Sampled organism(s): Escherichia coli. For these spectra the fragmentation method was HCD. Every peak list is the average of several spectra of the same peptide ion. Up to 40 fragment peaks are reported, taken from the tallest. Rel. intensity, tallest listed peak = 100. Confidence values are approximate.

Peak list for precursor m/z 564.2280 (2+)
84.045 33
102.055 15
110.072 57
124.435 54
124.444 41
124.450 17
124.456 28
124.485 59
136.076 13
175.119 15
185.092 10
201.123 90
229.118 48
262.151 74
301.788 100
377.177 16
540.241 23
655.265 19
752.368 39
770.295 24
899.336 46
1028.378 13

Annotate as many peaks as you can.
175.119 -> y1 +R, 262.151 -> y2 +S, 377.177 -> y3 +D, 540.241 -> y4 +Y, 655.265 -> y5 +D, 770.295 -> y6 +D, 899.336 -> y7 +E, 1028.378 -> y8 +E, 229.118 -> b2 +VE, 201.123 -> a2, 84.045 -> imm E-H2O, 102.055 -> imm E, 136.076 -> imm Y

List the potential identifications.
{"VEEDDYDSR": "near certain, 99%"}

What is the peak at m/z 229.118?
That's b2 at m/z 229.118, in other words the first 2 residues (VE), charge 1+.

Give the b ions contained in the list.
b2.

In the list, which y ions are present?
y1, y2, y3, y4, y5, y6, y7 and y8.